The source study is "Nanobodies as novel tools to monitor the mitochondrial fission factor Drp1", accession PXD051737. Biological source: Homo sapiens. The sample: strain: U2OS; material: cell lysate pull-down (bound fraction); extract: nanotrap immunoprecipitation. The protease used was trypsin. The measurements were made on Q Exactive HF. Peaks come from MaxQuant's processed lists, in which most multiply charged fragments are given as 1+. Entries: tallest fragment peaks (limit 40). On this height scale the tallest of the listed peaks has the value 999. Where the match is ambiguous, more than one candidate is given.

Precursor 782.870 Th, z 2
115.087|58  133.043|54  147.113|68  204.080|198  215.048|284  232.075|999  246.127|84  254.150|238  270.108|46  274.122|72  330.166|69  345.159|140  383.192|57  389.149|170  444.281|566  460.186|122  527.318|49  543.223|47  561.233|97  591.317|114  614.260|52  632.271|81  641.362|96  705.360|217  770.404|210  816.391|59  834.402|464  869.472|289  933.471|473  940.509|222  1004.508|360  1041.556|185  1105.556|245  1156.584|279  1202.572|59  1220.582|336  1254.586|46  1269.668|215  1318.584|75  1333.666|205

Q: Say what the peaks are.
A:
133.04 imm C(cam)
147.11 y1
204.08 a2
232.08 b2
246.13 internal-C(cam)L-CO
274.12 internal-C(cam)L
330.17 internal-LDT
345.16 b3
389.15 internal-C(cam)LD
444.28 y4
460.19 b4
527.32 y5-CH4SO
543.22 b5-H2O
561.23 b5
591.32 y5
614.26 b6-H2O
632.27 b6
641.36 y6-CH4SO
705.36 y6
770.40 y7-CH4SO
816.39 y7-H2O
834.40 y7
869.47 y8-CH4SO
933.47 y8
940.51 y9-CH4SO
1004.51 y9
1041.56 y10-CH4SO
1105.56 y10
1156.58 y11-CH4SO
1202.57 y11-H2O
1220.58 y11
1269.67 y12-CH4SO
1333.67 y12

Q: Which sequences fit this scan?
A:
1. AC(cam)LDTAVENM(ox)PSLK, 99%

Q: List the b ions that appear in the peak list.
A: b2, b3, b4, b5 and b6.

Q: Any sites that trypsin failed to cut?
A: Count: 0.

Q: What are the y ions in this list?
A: y1, y4, y5, y6, y7, y8, y9, y10, y11 and y12.